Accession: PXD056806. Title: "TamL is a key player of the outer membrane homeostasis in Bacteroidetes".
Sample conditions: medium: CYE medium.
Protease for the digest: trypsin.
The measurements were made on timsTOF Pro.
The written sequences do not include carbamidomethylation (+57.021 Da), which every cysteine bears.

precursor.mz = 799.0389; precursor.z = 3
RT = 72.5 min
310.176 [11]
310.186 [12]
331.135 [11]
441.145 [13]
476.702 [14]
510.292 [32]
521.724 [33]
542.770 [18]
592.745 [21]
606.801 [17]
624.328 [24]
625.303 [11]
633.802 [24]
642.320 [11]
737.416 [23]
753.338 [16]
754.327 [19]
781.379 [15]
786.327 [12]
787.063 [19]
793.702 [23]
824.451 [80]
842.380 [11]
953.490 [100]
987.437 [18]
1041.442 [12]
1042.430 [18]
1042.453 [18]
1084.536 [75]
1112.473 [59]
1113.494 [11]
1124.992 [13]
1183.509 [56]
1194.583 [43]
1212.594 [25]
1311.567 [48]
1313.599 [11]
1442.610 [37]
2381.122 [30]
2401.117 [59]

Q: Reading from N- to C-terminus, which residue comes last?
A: Lysine, written K.

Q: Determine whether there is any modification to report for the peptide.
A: No, none.

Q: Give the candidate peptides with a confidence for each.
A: KYAEEMSMAAAQMESLNSLYK (99%)

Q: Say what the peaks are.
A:
310.176	y2
476.702	b8-H2O++
510.292	y4
542.770	y9++
606.801	y10++
624.328	y5
633.802	y11-NH3++
642.320	y11++
737.416	y6
786.327	b14++
824.451	y7
953.490	y8
1041.442	b9
1084.536	y9
1112.473	b10
1124.992	b20++
1183.509	b11
1194.583	y10-H2O
1212.594	y10
1311.567	b12
1442.610	b13

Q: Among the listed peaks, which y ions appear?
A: y2, y4, y5, y6, y7, y8, y9, y10 and y11.